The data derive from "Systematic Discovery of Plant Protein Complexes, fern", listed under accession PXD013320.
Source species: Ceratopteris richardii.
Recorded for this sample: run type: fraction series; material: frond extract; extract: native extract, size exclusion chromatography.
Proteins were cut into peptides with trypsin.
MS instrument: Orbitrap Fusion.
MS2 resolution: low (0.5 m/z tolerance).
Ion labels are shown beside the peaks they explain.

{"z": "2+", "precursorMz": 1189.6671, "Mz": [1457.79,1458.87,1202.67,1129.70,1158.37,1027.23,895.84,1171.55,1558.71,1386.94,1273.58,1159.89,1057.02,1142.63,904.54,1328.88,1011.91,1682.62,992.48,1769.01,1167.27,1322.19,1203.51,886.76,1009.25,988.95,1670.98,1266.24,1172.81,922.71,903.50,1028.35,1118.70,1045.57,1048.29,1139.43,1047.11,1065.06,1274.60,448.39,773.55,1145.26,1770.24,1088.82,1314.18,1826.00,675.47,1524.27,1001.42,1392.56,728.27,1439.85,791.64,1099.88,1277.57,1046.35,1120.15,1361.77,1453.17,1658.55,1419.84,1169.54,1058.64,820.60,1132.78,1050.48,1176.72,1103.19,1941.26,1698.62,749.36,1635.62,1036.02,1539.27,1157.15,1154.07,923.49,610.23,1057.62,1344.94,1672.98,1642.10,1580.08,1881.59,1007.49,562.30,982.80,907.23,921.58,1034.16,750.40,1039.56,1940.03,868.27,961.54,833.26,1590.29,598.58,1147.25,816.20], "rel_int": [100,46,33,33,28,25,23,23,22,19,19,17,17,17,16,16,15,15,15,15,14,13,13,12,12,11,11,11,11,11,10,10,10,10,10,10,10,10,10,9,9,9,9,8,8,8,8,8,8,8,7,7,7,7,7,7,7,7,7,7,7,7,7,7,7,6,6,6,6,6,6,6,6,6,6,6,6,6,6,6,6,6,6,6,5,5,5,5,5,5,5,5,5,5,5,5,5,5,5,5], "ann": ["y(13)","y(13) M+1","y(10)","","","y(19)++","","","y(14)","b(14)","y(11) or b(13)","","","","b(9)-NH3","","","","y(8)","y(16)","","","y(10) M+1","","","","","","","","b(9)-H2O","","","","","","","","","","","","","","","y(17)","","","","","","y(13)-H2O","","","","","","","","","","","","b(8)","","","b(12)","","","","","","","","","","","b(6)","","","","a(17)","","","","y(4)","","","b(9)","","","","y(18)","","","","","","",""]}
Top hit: LIVLNGPLTPSAPLPSVFQQMR (prob. 99%)
Modified residues: none; Formula: C109H180N28O29S; Theoretical neutral mass: 2377.3192 Da; Error: +0.2 ppm; Bonds covered: 9 of 21; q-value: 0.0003; Residues whose order the peaks leave open: L1-V3, P7-L8, P10-A12, P13-L14, P15-F18, Q19-R22